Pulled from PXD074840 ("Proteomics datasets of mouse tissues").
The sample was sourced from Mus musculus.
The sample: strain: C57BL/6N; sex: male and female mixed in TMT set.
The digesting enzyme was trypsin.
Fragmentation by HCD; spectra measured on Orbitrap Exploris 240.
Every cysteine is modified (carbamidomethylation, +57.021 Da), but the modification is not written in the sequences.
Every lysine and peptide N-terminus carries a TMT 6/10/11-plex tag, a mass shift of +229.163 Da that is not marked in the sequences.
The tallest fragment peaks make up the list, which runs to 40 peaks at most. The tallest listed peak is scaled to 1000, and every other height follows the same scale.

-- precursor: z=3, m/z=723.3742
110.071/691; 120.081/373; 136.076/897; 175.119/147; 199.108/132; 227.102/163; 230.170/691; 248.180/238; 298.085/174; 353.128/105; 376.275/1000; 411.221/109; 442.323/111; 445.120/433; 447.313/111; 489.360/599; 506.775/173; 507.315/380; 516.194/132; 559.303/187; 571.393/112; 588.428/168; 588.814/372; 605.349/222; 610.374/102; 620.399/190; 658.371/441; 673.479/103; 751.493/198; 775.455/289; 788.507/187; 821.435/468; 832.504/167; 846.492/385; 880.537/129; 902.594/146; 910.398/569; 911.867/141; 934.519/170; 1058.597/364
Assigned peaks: 175.119 = y1, 571.393 = y5, 832.504 = y7, 1058.597 = y9, 910.398 = b6, 120.081 = imm(F), 136.076 = imm(Y), 230.170 = cleaved tag
ID: DYTGEDVTPENFLAVLR
Reliability: 90%
Other candidates: none close
Chemical formula: C94[13C]4H151N22[15N]O32
Mass error: +0.4 ppm
Explained intensity: 28%
Bond coverage: 5 of 16
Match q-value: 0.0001